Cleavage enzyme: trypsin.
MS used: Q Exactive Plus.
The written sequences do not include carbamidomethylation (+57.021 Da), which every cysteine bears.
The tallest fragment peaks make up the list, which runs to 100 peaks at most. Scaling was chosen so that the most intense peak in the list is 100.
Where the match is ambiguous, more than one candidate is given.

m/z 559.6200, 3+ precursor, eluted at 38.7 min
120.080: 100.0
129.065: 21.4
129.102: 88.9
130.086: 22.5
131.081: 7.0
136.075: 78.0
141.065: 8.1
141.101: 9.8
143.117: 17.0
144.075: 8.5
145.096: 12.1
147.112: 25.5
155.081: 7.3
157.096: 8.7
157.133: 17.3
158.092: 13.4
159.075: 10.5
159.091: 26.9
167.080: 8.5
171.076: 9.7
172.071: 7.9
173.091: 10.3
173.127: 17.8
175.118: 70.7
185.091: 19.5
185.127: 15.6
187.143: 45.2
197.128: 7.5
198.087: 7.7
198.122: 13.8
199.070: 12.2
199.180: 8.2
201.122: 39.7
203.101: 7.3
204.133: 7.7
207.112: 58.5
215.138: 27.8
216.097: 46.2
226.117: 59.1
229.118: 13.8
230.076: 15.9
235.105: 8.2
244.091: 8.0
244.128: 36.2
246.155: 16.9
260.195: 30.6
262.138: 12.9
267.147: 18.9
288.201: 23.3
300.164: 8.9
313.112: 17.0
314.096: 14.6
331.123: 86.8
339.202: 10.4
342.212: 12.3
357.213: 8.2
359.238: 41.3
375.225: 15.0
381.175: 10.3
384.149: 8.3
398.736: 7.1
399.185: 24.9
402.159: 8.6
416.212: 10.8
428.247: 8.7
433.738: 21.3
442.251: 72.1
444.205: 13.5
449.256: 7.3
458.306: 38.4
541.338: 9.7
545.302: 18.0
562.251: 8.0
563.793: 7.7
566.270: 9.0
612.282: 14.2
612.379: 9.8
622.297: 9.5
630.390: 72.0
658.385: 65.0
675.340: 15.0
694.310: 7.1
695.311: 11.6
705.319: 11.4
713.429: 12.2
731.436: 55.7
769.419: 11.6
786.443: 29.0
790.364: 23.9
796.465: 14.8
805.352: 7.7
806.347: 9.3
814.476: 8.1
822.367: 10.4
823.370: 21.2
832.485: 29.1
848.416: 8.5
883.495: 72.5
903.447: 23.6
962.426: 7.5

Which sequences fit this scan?
TNDIAGDGTTTATVLAR
Chance of being right: 99%

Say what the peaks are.
175.118 y(1)
246.155 y(2)
359.238 y(3)
458.306 y(4)
630.390 y(6)
731.436 y(7)
832.485 y(8)
216.097 b(2)
331.123 b(3)
444.205 b(4)
158.092 y(1)-NH3
342.212 y(3)-NH3
541.338 y(5)-H2O
612.379 y(6)-H2O
713.429 y(7)-H2O
357.213 y(7)-H2O 2+
814.476 y(8)-H2O
198.087 b(2)-H2O
199.070 b(2)-NH3
313.112 b(3)-H2O
314.096 b(3)-NH3
416.212 a(4)
230.076 internal-GDG
244.091 internal-AGD

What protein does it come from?
Mitochondria-targeted chaperonin (CPN60_1, B7FQ72), residues 105 to 121.

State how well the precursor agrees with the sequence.
Taking 559.6198 as the calculated m/z, the error equals +0.3 ppm.

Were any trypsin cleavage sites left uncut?
The peptide contains none.

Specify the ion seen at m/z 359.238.
Peak m/z 359.238 -> y(3): the last 3 residues (LAR), charge 1+.